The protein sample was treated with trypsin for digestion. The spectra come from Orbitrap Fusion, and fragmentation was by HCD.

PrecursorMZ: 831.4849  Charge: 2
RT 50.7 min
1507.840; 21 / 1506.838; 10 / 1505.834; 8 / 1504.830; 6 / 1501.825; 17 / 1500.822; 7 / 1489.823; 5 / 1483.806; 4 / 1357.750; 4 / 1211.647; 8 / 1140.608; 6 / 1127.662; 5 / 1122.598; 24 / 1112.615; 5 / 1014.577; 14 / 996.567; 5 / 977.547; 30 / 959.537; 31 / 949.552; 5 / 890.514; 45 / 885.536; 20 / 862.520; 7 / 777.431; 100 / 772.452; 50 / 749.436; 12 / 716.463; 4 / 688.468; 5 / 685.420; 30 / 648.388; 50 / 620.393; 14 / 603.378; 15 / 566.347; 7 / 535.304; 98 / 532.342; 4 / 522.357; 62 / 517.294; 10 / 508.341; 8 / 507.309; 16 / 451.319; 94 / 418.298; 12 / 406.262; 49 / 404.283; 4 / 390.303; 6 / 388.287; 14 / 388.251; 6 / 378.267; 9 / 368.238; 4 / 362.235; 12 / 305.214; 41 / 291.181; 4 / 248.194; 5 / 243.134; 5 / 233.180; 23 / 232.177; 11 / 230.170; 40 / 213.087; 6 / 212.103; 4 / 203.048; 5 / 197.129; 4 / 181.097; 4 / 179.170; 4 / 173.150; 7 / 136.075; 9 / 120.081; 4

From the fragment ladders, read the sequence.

Precursor neutral mass is 1660.955 Da (m/z 831.4849, charge state 2+).

The y series is read from the C-terminus and starts from water plus a proton (19.018):
y1 451.319: +432.301 = K(+304.21)
y2 522.357: +71.038 = A
y3 685.420: +163.063 = Y
y4 772.452: +87.032 = S
y5 885.536: +113.084 = L/I
y6 1014.577: +129.041 = E
y7 1127.662: +113.085 = L/I
From the last y ion to the whole peptide (MH+): 534.30 = maybe E + T, or M + V, after taking off the terminal +304.21; order not shown

The b series goes from the N-terminus, and its starting value is a proton (1.007):
b1 406.262: +405.255 = T with the terminal +304.21
b2 535.304: +129.042 = E
b3 648.388: +113.084 = L/I
b4 777.431: +129.043 = E
b5 890.514: +113.083 = L/I
b6 977.547: +87.033 = S
b7 1140.608: +163.061 = Y
b8 1211.647: +71.039 = A
Last b ion to whole peptide (MH+, less water): 432.30 = K(+304.21)

The match is [+304.2071]-TEIELSYAK[+304.2071] (calculated mass 1660.953 Da). The ladders do not distinguish L from I.

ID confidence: very high, 99%
Labelled peaks: imm. Y at 136.075; internal EI at 243.134; cleaved tag at 305.214; a1 at 378.267; b1 at 406.262; y1 at 451.319; a2 at 507.309; b2-H2O at 517.294; y2 at 522.357; b2 at 535.304; a3 at 620.393; b3 at 648.388; y3 at 685.420; a4 at 749.436; y4 at 772.452; b4 at 777.431; a5 at 862.520; y5 at 885.536; b5 at 890.514; a6 at 949.552; b6-H2O at 959.537; b6 at 977.547; y6-H2O at 996.567; y6 at 1014.577; a7 at 1112.615; b7-H2O at 1122.598; y7 at 1127.662; b7 at 1140.608; b8 at 1211.647